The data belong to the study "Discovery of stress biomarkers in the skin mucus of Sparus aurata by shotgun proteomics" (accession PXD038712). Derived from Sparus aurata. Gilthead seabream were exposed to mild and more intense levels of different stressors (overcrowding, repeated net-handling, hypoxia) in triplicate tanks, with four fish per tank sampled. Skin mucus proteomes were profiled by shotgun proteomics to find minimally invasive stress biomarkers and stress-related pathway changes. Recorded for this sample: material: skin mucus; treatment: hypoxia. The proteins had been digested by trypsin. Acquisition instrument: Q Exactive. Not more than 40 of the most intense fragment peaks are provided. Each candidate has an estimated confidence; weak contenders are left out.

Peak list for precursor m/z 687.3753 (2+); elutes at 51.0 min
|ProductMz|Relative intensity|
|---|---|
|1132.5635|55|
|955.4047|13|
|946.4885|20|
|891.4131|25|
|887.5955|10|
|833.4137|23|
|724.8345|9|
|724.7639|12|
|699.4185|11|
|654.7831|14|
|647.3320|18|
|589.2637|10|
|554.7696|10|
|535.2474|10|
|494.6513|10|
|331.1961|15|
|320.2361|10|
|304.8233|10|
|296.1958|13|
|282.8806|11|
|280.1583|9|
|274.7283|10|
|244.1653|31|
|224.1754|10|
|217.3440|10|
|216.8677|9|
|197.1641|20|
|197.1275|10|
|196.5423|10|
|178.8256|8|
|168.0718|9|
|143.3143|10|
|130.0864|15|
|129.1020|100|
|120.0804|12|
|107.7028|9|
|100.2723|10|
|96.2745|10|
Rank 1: KLGELWSTQSPK, 99%
Theoretical neutral mass: 1372.7351 Da | Protein: High mobility group protein B2 (HMGB2, A0A671UQI4) | Protein's organism: Sparus aurata
Fragment matches: 244.1653 = y2+, 331.1961 = y3+, 647.3320 = y6+, 833.4137 = y7+, 946.4885 = y8+, 1132.5635 = y10+, 129.1020 = y1-H2O+, 130.0864 = y1-NH3+, 224.1754 = b2-H2O+